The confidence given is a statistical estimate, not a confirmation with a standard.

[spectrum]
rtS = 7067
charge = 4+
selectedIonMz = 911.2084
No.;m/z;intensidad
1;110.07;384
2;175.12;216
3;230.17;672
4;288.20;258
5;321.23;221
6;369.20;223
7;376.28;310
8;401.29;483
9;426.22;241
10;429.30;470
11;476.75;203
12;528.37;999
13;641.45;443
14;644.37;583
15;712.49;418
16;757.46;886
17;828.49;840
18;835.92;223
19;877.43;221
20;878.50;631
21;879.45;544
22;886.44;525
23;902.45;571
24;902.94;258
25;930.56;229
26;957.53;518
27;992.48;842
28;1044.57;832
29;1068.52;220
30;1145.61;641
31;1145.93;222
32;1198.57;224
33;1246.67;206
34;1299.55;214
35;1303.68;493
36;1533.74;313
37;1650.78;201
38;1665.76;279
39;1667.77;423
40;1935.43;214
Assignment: K(tmt)AVLASMDNENMHTPDIGGQGTTSEAIQDIIR
ID confidence: 98%
Other possibilities: none
Modified residues: a TMT 6/10/11-plex tag on K1
Chemical formula: C149[13C]4H254N43[15N]O54S2
Theoretical neutral mass: 3640.8028 Da
Intensity explained: 71%
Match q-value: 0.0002
Protein match: Isocitrate dehydrogenase [NAD] subunit, mitochondrial (IDH3G, A0ABI7VT04)
Observed mass: 3640.804 Da
Order not fixed by the main ion series: K1-A2, S6-M7, D8-H13, P15-D16, I17-Q20, Q28-D29
Labelled peaks:
175.12: y1
288.20: y2
401.29: y3
644.37: y5
757.46: y6
828.49: y7
957.53: y8
1044.57: y9
1145.61: y10
1246.67: y11
1303.68: y12
429.30: b2
528.37: b3
641.45: b4
321.23: b4++
712.49: b5
930.56: b7
835.92: b13++
886.44: b14++
992.48: b16++
1198.57: b21++
877.43: b14-H2O++
1068.52: b18-H2O++
110.07: immonium H
230.17: cleaved tag

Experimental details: Taxon: Felis catus. Digested with trypsin. Recorded on Orbitrap Fusion Lumos.